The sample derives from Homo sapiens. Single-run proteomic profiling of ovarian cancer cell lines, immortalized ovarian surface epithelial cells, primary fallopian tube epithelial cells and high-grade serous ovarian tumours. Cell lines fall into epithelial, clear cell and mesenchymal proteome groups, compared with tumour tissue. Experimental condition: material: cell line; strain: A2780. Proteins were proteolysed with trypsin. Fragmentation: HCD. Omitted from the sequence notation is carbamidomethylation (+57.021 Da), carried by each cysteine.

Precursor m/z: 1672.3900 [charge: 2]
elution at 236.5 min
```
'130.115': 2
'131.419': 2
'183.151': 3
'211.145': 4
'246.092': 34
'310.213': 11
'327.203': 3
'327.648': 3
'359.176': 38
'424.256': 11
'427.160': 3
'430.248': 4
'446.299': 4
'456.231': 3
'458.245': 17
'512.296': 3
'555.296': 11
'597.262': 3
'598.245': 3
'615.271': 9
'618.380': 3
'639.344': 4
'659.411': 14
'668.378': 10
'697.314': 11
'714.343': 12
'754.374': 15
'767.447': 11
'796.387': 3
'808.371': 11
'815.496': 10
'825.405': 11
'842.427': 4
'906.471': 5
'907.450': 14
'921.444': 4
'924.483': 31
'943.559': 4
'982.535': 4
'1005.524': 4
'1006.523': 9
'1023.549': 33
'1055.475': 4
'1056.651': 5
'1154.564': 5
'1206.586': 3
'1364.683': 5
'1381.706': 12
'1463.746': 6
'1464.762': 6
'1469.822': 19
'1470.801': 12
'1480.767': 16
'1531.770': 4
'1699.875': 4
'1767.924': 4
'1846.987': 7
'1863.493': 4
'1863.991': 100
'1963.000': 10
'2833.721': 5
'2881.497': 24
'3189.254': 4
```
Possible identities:
#1 MNIVPIVNTNDAVVPPAEPNSDLQGVNVISVK [0.90]
Elemental formula: C146H243N39O48S
Precursor mass error: +4.8 ppm
Share of listed intensity explained: 60%
Bonds covered: 15 of 31
Protein: Delta-1-pyrroline-5-carboxylate synthase (ALDH18A1, P54886)
Protein positions: 213-244
Order not fixed by the main ion series: M1-N2, N8-T9, N10-V13, P15-E18, P19-D22, G25-V26, N27-V28, I29-K32
Fragment ions:
int(PI-CO): 183.151
int(PI): 211.145
b2: 246.092
int(IVP): 310.213
int(NIV): 327.203
b3: 359.176
int(NIVP): 424.256
a4: 430.248
y4: 446.299
b4: 458.245
b5: 555.296
int(PIVNTN): 639.344
y6: 659.411
b6: 668.378
b7: 767.447
y8: 815.496
y9: 943.559
b9: 982.535
y10: 1056.651
b13-NH3: 1364.683
b13: 1381.706
b14-NH3: 1463.746
b14-NH3 iso1: 1464.762
y14: 1469.822
b14: 1480.767
y18-NH3: 1846.987
y18: 1863.991
b28-NH3: 2881.497